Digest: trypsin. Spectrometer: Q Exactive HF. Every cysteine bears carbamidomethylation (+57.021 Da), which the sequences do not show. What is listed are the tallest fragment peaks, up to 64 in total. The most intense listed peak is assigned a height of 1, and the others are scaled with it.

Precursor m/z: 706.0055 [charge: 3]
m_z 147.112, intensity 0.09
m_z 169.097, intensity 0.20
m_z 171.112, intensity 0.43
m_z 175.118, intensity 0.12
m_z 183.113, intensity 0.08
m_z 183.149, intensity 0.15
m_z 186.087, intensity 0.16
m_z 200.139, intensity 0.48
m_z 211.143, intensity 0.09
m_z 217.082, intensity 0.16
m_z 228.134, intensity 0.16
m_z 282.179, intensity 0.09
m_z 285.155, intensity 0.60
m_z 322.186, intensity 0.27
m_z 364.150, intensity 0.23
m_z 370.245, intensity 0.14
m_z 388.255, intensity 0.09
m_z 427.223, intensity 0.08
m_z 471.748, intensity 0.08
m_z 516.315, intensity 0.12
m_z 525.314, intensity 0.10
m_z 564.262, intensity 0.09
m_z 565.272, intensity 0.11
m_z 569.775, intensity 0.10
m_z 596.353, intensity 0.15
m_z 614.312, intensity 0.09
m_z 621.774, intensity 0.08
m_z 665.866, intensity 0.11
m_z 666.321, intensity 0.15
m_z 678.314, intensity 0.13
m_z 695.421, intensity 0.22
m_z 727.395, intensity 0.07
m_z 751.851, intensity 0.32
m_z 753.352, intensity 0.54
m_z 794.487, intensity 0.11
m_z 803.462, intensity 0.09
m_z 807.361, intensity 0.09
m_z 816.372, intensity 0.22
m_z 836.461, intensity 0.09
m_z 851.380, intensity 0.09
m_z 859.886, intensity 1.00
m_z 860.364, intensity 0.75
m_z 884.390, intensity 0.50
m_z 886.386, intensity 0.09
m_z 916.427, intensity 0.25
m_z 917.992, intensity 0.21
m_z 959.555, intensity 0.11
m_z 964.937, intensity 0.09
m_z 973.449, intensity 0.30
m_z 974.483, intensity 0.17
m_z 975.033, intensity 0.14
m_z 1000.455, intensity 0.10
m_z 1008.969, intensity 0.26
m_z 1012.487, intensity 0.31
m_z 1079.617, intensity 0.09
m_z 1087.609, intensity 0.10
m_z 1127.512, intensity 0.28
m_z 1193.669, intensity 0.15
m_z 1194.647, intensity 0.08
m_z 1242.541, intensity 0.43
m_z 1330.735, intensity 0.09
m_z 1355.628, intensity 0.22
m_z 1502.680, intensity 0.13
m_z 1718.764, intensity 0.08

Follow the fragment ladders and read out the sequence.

Precursor m/z = 706.0055, charge = 3+, neutral mass = 2114.995 Da.

Here is the y series, read from the C-terminus and starting from water plus a proton (19.018):
y1 175.118: +156.100 = R
y2 322.186: +147.068 = F
y4 565.272: +243.086 = possibly D + Q, or E + N, or G + W (order not shown)
y5 666.321: +101.049 = T
y6 753.352: +87.031 = S
y7 884.390: +131.038 = M
y8 1012.487: +128.097 = K
y9 1127.512: +115.025 = D
y10 1242.541: +115.029 = D
y11 1355.628: +113.087 = L/I
y12 1502.680: +147.052 = F
y14 1718.764: +216.084 = possibly D + T, or E + S (order not shown)
MH+ exceeds the last y ion by 397.24, corresponding to a gap of unknown composition

Starting from a proton (1.007), the b series reads from the N-terminus:
b2 171.112: +170.105 = possibly A + V, or G + L/I (order not shown)
b3 285.155: +114.043 = N
b? 614.312: +329.157 = a gap of unknown composition

Given the precursor mass, the b ion at 285.155 and the y ion at 1718.764 break bonds that are 113.09 apart: L/I

These steps get as far as [gap 170.105]NL[gap 216.084]FLDDKMST[gap 243.086]FR, leaving the gaps open. I and L are not distinguished.

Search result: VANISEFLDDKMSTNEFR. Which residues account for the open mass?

170.105 = VA (calculated 170.106)
216.084 = SE (calculated 216.075)
243.086 = NE (calculated 243.086)
Calculated mass 2114.994 Da; observed 2114.995 Da.

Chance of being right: 0.99
Fragment ions: 171.112 -> b2 | 175.118 -> y1 | 186.087 -> internal AN | 200.139 -> internal NI-CO | 217.082 -> internal SE | 228.134 -> internal NI | 285.155 -> b3 | 322.186 -> y2 | 364.150 -> internal SEF | 564.262 -> y9++ | 565.272 -> y4 | 614.312 -> b6 | 621.774 -> y10++ | 666.321 -> y5 | 678.314 -> y11++ | 751.851 -> y12++ | 753.352 -> y6 | 807.361 -> y13-H2O++ | 816.372 -> y13++ | 851.380 -> y14-NH3++ | 859.886 -> y14++ | 884.390 -> y7 | 916.427 -> y15++ | 964.937 -> y16-NH3++ | 973.449 -> y16++ | 1000.455 -> y17-NH3++ | 1008.969 -> y17++ | 1012.487 -> y8 | 1127.512 -> y9 | 1242.541 -> y10 | 1355.628 -> y11 | 1502.680 -> y12 | 1718.764 -> y14